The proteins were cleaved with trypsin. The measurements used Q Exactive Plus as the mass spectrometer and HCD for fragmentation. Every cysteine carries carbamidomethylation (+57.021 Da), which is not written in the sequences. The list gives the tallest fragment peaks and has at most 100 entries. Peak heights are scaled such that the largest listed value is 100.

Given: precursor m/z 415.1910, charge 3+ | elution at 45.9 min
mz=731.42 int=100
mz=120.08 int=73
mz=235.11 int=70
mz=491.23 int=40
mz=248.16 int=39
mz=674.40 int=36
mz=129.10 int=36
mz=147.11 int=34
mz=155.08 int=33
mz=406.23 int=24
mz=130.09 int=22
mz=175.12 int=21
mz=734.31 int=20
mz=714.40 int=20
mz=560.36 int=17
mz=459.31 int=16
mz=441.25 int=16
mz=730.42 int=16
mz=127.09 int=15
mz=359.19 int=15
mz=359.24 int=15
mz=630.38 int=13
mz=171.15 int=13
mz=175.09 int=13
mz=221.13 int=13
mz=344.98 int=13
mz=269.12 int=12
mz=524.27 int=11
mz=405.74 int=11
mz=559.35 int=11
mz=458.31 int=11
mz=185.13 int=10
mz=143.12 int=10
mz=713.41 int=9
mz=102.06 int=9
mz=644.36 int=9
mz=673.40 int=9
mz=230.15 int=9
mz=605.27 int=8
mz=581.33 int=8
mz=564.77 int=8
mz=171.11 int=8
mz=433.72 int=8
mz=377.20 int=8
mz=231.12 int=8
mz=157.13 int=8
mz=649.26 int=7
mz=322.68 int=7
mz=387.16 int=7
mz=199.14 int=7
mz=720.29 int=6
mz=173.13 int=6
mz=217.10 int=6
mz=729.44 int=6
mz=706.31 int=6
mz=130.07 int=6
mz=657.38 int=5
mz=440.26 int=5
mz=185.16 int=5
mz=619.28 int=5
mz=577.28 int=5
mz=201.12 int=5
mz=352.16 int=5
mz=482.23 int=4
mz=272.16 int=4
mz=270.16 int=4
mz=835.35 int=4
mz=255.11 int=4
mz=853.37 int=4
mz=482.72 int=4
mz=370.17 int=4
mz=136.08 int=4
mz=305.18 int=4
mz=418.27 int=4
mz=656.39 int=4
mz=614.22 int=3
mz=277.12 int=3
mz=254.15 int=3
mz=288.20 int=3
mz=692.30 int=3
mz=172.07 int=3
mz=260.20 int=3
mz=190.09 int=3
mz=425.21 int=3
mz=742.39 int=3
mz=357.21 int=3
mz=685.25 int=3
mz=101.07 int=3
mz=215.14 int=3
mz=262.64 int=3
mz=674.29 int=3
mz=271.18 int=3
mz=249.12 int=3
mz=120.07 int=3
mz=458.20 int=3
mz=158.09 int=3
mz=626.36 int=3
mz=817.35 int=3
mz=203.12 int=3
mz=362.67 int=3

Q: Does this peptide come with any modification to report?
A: No reportable modification.

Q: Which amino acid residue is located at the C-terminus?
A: K, lysine.

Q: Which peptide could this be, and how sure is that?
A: DFDRDAFETK - secure

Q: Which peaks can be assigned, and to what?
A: 102.06 [Imm-E] | 120.08 [Imm-F] | 129.10 [y1-18] | 130.09 [y1-17] | 147.11 [y1] | 230.15 [y2-18] | 235.11 [a2] | 248.16 [y2] | 262.64 [y4^2] | 359.19 [y3-18] | 377.20 [y3] | 387.16 [DRD internal] | 425.21 [y7-17^2] | 433.72 [y7^2] | 482.23 [y8-18^2] | 482.72 [y8-17^2] | 491.23 [y8^2] | 524.27 [y4] | 564.77 [y9^2] | 649.26 [b5] | 692.30 [a6] | 720.29 [b6]

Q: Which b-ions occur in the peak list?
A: b5 and b6.

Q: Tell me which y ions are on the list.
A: y1, y2, y3, y4, y7, y8 and y9.

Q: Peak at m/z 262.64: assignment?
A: m/z 262.64 corresponds to y4^2, i.e. the last 4 residues (FETK), charge 2+.

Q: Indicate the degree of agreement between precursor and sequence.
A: m/z (calc) = 415.1912; error = -0.4 ppm.